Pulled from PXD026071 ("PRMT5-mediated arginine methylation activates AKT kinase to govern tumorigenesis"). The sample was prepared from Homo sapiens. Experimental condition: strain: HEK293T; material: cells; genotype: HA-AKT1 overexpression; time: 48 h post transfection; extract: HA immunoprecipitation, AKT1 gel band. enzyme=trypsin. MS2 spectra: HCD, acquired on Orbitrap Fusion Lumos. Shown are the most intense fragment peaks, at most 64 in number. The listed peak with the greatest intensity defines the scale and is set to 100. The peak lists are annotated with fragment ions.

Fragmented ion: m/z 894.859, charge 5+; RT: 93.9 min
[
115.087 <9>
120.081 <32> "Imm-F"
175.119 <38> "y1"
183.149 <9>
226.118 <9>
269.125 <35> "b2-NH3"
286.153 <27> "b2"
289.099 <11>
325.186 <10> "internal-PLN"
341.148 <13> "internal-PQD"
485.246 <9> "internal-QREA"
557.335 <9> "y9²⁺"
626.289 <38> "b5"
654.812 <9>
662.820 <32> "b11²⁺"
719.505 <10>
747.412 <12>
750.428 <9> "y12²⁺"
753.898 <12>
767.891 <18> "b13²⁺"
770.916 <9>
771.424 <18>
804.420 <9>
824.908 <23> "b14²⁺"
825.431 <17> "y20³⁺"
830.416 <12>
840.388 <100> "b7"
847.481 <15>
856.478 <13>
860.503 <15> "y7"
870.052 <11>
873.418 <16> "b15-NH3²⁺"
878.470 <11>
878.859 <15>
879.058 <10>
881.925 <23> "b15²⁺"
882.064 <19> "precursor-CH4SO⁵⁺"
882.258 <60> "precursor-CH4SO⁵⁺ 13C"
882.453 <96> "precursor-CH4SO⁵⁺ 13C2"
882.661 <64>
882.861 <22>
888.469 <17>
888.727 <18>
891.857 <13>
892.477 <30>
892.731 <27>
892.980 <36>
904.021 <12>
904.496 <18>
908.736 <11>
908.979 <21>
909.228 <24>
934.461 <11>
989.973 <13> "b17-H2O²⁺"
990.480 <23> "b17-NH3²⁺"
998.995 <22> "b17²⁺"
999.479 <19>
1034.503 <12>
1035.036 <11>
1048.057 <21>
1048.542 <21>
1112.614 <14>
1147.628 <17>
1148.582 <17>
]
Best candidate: ERPQDVDQREAPLNNFSVAQC(+57.02)QLM(+15.99)KTERPRPNTFIIR
Confidence in the match: highly likely
Modified residues: carbamidomethylation on C21 and oxidation on M24
Calculated monoisotopic mass: 4469.2445 Da
Backbone bonds with an ion: 12 of 36
Order taken from the database: E1-R2, P3-D5, V6-D7, Q8-A11, P12-L13, F16-S17, V18-K25, T26-R28, P29-R30, P31-I36